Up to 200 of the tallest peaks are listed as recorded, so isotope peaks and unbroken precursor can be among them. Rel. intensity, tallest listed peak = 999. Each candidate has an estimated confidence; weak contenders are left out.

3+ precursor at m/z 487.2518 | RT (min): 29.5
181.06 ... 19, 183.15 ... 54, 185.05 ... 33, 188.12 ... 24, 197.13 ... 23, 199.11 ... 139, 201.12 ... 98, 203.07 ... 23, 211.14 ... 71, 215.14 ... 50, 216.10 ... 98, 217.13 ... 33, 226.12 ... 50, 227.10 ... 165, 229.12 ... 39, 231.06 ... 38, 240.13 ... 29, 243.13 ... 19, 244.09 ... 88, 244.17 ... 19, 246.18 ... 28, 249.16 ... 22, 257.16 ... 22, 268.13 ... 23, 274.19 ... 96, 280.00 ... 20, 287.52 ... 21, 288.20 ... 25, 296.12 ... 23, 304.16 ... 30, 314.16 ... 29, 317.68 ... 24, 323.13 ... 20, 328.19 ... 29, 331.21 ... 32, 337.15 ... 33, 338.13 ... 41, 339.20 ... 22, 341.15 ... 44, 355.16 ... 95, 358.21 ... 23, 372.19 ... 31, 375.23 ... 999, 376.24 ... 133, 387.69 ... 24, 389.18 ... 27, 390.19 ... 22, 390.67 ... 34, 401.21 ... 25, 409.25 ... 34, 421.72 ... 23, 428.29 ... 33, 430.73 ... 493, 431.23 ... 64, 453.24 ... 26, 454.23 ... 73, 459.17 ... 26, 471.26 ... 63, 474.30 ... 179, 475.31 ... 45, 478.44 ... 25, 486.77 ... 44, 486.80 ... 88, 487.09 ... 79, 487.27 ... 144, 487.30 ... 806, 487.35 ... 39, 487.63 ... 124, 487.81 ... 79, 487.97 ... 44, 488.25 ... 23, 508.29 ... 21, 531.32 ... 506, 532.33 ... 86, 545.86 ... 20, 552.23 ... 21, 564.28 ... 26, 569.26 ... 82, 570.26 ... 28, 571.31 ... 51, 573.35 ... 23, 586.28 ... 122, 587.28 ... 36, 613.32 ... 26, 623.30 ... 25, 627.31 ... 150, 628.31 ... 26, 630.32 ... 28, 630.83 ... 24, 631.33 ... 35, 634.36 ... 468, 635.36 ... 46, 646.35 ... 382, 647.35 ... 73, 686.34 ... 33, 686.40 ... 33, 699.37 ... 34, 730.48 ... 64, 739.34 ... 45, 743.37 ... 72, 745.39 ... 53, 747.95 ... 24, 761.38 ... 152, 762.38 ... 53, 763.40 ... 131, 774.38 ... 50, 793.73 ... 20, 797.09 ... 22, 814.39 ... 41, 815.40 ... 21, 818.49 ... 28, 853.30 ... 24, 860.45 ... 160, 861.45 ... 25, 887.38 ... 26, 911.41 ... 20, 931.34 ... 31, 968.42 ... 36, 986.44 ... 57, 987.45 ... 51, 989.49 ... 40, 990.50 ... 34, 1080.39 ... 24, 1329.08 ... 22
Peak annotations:
188.12 y3++
201.12 int. VT
203.07 int. DD-CO
216.10 a2
229.12 int. DL
231.06 int. DD
244.09 b2
257.16 y2-NH3
274.19 y2
328.19 int. VDL
355.16 b3-NH3
358.21 y3-NH3
372.19 b3
375.23 y3
376.24 y3 isotope
453.24 b4-H2O
454.23 b4-NH3
459.17 int. DLDD
471.26 b4
474.30 y4
475.31 y4 isotope
531.32 y5
532.33 y5 isotope
569.26 b5-NH3
586.28 b5
587.28 b5 isotope
646.35 y6
647.35 y6 isotope
699.37 b6
743.37 y7-H2O
761.38 y7
762.38 y7 isotope
814.39 b7
815.40 b7 isotope
911.41 b8-H2O
968.42 b9-H2O
986.44 b9
987.45 b9 isotope
989.49 y9
990.50 y9 isotope
ID: NEKVDLDDGVTVR [99%]
Modifications: none
Theoretical neutral mass: 1458.7314 Da
Precursor error: +1.5 ppm
Explained intensity: 44%
Backbone bonds with an ion: 10 of 12
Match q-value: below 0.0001
Protein match: Putative UPF0619 GPI-anchored membrane protein (CTHT_0072360, G0SFW3)
Position in protein: 26-38
Measured neutral mass: 1458.734 Da
Stretches of unproven order: N1-E2, V12-R13

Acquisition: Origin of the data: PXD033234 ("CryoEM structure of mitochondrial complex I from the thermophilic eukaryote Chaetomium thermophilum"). The sample was taken from Thermochaetoides thermophila. Recorded for this sample: material: purified mitochondrial complex I. Cleaved with trypsin. Instrument used: Orbitrap Fusion Lumos. Fragmentation used: HCD.